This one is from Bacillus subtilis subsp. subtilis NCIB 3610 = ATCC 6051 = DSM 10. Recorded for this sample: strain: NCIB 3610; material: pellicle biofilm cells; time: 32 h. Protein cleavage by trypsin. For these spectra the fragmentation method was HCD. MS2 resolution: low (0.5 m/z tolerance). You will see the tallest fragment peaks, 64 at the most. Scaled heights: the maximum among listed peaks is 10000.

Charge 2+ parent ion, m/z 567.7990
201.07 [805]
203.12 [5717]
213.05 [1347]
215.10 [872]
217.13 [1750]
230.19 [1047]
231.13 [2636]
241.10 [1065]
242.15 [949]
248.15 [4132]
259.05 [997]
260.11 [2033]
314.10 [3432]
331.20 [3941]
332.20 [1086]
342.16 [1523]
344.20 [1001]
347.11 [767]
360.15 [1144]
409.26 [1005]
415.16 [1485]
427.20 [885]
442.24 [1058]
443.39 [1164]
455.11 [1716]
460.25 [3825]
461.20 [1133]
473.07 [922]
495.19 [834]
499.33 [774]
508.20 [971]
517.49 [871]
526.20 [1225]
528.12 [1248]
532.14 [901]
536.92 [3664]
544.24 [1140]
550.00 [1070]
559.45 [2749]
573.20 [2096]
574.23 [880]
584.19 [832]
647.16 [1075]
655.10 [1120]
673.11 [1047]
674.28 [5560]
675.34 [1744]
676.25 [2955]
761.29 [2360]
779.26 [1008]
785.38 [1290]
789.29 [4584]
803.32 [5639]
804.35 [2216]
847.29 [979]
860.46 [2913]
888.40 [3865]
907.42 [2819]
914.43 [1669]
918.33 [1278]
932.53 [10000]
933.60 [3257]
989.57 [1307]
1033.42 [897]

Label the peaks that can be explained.
mz,ion
260.11,y2
331.20,y3
460.25,y4
573.20,y5
674.28,y6
803.32,y7
932.53,y8
1033.42,y9
517.49,y9^2
203.12,b2
442.24,y4-H2O
785.38,y7-H2O
914.43,y8-H2O
314.10,b3-H2O
544.24,b5-H2O
574.23,y5+i
933.60,y8+i

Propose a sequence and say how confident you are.
1) TTEETIEAIK, probability 99%

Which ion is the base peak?
m/z: 932.53 | Ion: y8 | Description: the last 8 residues (EETIEAIK), charge 1+

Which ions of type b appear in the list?
b2.

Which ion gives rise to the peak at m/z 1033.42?
Peak at m/z 1033.42, assigned y9: the last 9 residues (TEETIEAIK), charge 1+.

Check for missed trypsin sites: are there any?
There are none.